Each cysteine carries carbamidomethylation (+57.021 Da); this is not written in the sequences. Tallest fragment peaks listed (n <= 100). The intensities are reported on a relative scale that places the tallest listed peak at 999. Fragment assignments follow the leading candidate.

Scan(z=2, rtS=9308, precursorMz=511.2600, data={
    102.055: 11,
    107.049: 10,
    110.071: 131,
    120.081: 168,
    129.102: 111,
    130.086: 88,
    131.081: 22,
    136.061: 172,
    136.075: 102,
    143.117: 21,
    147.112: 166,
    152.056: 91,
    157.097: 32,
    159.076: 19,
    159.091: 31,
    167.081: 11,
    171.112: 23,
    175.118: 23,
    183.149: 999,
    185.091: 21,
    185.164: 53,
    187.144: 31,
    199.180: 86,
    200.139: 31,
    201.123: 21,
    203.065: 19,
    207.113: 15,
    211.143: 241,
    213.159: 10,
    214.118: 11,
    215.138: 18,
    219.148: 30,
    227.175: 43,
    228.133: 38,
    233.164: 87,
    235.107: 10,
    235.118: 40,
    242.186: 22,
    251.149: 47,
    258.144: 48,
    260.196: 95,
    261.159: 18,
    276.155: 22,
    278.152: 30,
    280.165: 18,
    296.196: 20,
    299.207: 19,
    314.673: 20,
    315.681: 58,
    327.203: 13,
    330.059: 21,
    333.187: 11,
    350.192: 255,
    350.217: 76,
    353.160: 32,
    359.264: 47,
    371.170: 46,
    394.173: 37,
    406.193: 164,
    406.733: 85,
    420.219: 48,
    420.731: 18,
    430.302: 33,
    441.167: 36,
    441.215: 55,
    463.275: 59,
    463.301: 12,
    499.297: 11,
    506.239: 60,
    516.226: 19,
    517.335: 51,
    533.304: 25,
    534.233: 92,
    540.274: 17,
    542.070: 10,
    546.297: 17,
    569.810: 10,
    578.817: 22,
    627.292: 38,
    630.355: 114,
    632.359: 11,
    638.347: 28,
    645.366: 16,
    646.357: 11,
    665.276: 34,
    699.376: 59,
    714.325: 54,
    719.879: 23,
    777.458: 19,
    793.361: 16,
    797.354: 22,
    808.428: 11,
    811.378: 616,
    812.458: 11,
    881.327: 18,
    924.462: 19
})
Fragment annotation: 129.102 = y(1)-H2O+ | 130.086 = y(1)-NH3+ | 136.075 = imm. Y | 147.112 = y(1)+ | 157.097 = PS-CO internal | 159.091 = imm. W | 167.081 = PS-H2O internal | 183.149 = a(2)+ | 185.091 = PS internal | 211.143 = b(2)+ | 278.152 = y(2)+ | 353.160 = PSW-H2O internal | 371.170 = PSW internal | 406.193 = y(6)++ | 441.215 = y(3)+ | 534.233 = PSWY internal | 627.292 = y(4)+ | 665.276 = PSWYM internal | 714.325 = y(5)+ | 793.361 = y(6)-H2O+ | 811.378 = y(6)+ | 924.462 = y(7)+
Matches:
1) PIPSWYMK - 99%
Mods: none; Mass error: -4.7 ppm; Explained intensity: 50%; Cleavages seen: 7 of 7; Protein: Msx2-interacting protein (SPEN, Q96T58); Taxon: Homo sapiens; Residues whose order the peaks leave open: none

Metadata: The sample originates from Homo sapiens. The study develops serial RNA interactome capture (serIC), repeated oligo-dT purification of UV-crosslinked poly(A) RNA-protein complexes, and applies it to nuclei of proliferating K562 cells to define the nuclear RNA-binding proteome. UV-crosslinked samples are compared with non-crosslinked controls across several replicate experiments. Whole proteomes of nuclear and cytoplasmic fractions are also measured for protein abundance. Experimental condition: strain: K562; material: nuclei; treatment: UV crosslinking; dose: 0.4 J/cm2 UVC; extract: serial poly(A) RNA interactome capture; method: nanoLC-MS/MS Q Exactive Plus, data-dependent; fraction: strong anion exchange pH 11. The proteins were cleaved with trypsin. Spectra were acquired by HCD fragmentation.